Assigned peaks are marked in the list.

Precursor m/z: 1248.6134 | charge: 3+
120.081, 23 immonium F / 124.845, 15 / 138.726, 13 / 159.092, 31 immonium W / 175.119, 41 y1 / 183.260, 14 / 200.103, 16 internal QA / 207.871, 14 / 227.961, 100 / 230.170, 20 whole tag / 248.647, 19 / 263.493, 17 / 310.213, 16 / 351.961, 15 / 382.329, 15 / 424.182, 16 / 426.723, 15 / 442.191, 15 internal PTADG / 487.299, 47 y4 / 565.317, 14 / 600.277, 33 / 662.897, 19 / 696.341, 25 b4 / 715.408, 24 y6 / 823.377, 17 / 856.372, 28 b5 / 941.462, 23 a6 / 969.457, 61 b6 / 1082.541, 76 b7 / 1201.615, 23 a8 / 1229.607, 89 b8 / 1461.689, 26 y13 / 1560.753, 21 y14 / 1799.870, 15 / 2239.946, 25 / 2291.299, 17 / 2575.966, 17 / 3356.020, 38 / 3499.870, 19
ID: (+229.16)-TSYDC(+57.02)ILFPTADGWLTIVDTTEQGDLDQALR
Estimated confidence: 90%
Monoisotopic mass: 3742.8239 Da | Intensity explained: 55% | Bonds covered: 10 of 30 | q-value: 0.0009 | Protein: Tripeptidyl-peptidase 2 (TppII, Q9V6K1) | Location: 290-320 | Organism: Drosophila melanogaster | Residues whose order the peaks leave open: T1-D4, P9-I17, D19-D25, L26-D27, Q28-L30

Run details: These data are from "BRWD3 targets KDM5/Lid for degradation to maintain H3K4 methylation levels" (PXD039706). Source organism: Drosophila melanogaster. Proteolytic enzyme: trypsin. Mass spectrometer Orbitrap Fusion, fragmentation HCD.